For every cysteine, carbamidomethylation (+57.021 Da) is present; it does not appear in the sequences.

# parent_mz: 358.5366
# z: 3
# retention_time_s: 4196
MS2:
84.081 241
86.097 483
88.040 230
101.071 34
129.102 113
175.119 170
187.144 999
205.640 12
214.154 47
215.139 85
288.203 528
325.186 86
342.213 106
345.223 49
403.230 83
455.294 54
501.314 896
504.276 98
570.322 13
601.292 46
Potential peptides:
1. KVNIDTDLR, secure
Theoretical neutral mass: 1072.5877 Da; Precursor mass error: +0.3 ppm; Explained intensity: 49%; Bonds covered: 6 of 8; From protein: Fructose-1,6-bisphosphate aldolase (fba, Q88D67); Protein positions: 273-281; Organism: Pseudomonas putida
Fragment ions: 84.08 (immonium K-NH3), 86.10 (immonium L/I), 88.04 (immonium D), 175.12 (y1), 288.20 (y2), 325.19 (b3-NH3), 342.21 (b3), 403.23 (y3), 455.29 (b4), 504.28 (y4), 570.32 (b5), 601.29 (y5-H2O)

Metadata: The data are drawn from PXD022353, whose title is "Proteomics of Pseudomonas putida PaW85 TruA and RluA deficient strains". Source organism: Pseudomonas putida KT2440. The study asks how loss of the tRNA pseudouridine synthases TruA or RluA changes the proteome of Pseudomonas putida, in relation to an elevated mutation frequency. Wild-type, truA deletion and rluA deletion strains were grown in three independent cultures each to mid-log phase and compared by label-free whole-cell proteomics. The sample: strain: PaW85 (KT2440 isogenic); material: whole cells; genotype: truA deletion; medium: M9 glucose + casamino acids; time: mid-log phase. Digestion enzyme: trypsin. The data come from LTQ Orbitrap XL.